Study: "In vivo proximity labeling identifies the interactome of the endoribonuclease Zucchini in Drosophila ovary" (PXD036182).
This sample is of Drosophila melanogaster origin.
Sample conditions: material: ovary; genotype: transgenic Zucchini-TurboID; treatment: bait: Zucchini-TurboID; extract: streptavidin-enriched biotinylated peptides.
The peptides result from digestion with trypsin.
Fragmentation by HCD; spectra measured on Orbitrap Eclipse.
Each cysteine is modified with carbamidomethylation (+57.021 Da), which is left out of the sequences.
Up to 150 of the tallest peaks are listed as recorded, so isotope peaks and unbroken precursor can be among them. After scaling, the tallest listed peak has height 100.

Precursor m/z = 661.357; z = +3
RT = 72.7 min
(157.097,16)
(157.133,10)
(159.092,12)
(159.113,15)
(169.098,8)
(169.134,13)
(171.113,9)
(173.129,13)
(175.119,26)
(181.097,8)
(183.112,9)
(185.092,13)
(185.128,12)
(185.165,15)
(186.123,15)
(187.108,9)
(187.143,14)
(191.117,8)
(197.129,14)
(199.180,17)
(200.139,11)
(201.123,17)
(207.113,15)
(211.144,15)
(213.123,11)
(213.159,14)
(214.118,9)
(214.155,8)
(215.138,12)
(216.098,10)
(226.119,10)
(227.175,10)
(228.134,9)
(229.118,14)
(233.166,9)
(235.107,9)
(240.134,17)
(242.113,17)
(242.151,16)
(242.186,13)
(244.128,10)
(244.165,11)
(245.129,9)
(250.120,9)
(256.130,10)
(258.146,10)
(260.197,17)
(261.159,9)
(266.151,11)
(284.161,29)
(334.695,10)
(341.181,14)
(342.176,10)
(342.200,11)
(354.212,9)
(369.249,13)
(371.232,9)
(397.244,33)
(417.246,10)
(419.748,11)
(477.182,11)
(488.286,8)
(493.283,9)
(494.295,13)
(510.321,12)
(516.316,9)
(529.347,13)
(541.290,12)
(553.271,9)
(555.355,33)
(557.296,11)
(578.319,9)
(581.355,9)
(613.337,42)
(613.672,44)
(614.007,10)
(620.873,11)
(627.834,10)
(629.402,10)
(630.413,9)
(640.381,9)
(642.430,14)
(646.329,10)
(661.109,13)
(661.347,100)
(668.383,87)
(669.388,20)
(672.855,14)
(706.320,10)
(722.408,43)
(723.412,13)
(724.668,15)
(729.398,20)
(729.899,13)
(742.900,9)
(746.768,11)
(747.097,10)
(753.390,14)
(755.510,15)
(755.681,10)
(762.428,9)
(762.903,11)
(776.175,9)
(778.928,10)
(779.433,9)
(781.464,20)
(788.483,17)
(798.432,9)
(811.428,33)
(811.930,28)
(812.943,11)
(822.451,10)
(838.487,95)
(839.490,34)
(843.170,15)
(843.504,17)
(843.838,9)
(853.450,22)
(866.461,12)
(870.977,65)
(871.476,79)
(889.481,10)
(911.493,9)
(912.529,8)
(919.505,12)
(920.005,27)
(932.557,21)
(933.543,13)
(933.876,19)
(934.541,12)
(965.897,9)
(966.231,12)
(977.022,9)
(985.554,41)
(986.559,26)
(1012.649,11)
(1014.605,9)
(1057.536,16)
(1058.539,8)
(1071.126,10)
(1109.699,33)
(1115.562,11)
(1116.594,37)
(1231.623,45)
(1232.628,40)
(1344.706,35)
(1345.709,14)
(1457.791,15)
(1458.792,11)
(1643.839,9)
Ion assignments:
838.487,y8
668.383,y6
871.476,y16 2+ isotope
870.977,y16 2+
1231.623,y11
613.672,y17 3+ isotope
613.337,y17 3+
985.554,y9
1232.628,y11 isotope
1116.594,y10
1344.706,y12
839.490,y8 isotope
397.244,internal PSVL
284.161,internal PSV
986.559,y9 isotope
781.464,y7
729.398,y13 2+
669.388,y6 isotope
240.134,internal GIS-H2O
242.113,b3
1457.791,y13
1345.709,y12 isotope
672.855,y12 2+
494.295,internal PPSVL
729.899,y13 2+ isotope
919.505,y17 2+
866.461,b9
342.200,internal LID
1458.792,y13 isotope
266.151,internal PSV-H2O
419.748,y8 2+
334.695,y6 2+
778.928,y14 2+
822.451,y15 2+
258.146,internal GIS
614.007,y17 3+ 2nd isotope
779.433,y14 2+ isotope
214.118,a3
581.355,y5
493.283,y9 2+
354.212,y3
Leading candidate: SGPPSVLIDMFGISARHVV
P(correct): 0.99
Elemental formula: C89H144N24O25S; Calculated mass: 1981.0455 Da; Bond coverage: 14 of 18; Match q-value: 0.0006; From protein: transketolase (Tkt, Q9VHN7)